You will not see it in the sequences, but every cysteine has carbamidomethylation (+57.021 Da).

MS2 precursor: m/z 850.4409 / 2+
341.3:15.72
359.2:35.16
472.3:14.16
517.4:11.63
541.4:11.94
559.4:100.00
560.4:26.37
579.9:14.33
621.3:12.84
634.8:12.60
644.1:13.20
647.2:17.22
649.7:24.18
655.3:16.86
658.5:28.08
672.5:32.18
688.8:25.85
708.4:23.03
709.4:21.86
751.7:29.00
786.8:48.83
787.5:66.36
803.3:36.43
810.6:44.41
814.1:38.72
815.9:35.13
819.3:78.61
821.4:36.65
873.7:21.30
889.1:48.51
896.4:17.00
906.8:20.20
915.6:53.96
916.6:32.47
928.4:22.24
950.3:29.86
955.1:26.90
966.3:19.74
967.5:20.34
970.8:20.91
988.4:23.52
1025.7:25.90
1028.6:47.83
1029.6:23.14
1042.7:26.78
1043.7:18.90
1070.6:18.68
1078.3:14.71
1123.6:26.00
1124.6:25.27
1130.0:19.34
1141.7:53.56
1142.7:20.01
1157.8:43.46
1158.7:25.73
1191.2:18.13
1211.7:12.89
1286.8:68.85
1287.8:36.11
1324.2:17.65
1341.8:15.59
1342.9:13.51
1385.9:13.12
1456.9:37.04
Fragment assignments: 341.3 = y3-H2O+, 359.2 = y3+, 472.3 = y4+, 541.4 = y5-H2O+, 559.4 = y5+, 560.4 = y5+ M+1, 644.1 = y11++, 658.5 = y6+, 672.5 = b6+, 787.5 = y7+, 915.6 = y8+, 916.6 = y8+ M+1, 1025.7 = b9-NH3+, 1028.6 = y9+, 1029.6 = y9+ M+1, 1042.7 = b9+, 1043.7 = b9+ M+1, 1123.6 = b10-H2O+, 1141.7 = b10+, 1142.7 = b10+ M+1, 1157.8 = y10+, 1158.7 = y10+ M+1, 1211.7 = b11-NH3+, 1286.8 = y11+, 1287.8 = y11+ M+1, 1341.8 = b12+, 1342.9 = b12+ M+1, 1385.9 = y12+, 1456.9 = b13+
Top hit: ISNVEEIQEVSLDPK (confidence 0.99)
Mods: none; Monoisotopic mass: 1698.8676 Da; Matched intensity: 51%; Cleavages seen: 11 of 14; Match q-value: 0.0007

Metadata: The sample under study is from Arabidopsis thaliana. Proteins were proteolysed with trypsin. Instrument: LTQ Orbitrap Velos. Fragment masses are of low resolution, good to about 0.5 m/z.